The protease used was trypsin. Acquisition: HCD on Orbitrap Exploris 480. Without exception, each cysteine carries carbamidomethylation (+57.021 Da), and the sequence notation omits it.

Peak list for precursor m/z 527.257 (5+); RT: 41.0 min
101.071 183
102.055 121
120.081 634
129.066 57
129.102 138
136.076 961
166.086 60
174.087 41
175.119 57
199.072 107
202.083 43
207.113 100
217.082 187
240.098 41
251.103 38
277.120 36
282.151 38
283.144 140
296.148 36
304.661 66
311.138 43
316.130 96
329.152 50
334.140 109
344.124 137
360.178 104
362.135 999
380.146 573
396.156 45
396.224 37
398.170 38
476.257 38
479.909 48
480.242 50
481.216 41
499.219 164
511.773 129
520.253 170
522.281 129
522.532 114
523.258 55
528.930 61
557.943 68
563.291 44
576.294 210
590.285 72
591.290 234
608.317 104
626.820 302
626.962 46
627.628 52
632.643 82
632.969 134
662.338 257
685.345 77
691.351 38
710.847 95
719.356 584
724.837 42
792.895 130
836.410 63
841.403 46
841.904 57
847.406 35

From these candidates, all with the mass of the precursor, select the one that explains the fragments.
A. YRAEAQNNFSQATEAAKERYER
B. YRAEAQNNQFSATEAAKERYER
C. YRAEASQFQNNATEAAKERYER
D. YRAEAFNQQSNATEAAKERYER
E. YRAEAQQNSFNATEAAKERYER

Selected: E, YRAEAQQNSFNATEAAKERYER. Looking at matched b and y ions, we get 12 for A, 12 for B, 12 for C, 12 for D and 18 for E.

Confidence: 99%
What each peak is: 101.071 [Q immonium] | 102.055 [E immonium] | 120.081 [F immonium] | 136.076 [Y immonium] | 174.087 [int NS-CO] | 175.119 [y(1)] | 202.083 [int NS] | 296.148 [b(5)^2] | 360.178 [b(6)^2] | 476.257 [y(7)^2] | 479.909 [y(12)^3] | 480.242 [y(12)^3 isotope] | 511.773 [y(8)^2] | 520.253 [b(4)] | 528.930 [y(13)^3] | 557.943 [y(14)^3] | 563.291 [a(5)] | 576.294 [y(9)^2] | 591.290 [b(5)] | 626.820 [y(10)^2] | 627.628 [b(17)^3] | 662.338 [y(11)^2] | 691.351 [a(6)] | 710.847 [y(12)-NH3^2] | 719.356 [b(6)] | 792.895 [y(13)^2] | 836.410 [y(14)^2] | 847.406 [b(7)]